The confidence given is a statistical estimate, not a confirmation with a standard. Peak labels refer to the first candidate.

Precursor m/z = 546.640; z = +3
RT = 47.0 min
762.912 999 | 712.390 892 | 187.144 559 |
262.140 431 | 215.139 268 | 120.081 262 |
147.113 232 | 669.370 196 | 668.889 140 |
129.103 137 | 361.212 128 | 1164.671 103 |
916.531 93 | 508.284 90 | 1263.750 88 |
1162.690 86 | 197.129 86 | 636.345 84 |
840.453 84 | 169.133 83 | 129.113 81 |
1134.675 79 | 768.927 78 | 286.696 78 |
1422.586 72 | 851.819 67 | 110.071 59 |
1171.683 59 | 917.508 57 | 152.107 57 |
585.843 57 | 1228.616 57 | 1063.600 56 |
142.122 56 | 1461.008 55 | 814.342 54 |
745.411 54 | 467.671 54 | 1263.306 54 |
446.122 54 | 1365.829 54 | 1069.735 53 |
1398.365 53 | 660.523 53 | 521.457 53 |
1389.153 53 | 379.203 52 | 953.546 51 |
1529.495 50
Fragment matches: {"Imm-F": 120.081, "y1-H2O": 129.103, "Imm-R": 129.113, "y1": 147.113, "a2": 187.144, "b2-H2O": 197.129, "b2": 215.139, "y2": 262.140, "y3": 361.212, "y4": 508.284, "y6": 636.345, "y13++": 712.390, "y14++": 762.912}
Hits:
- LTSNLRIGFGAFVDK (high)
Formula: C75H120N20O21; Monoisotopic mass: 1636.8937 Da; Taxon: Homo sapiens; Neutral mass: 1636.898 Da

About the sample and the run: The sample analysed here came from Homo sapiens. Enzyme: trypsin. Fragmented using HCD.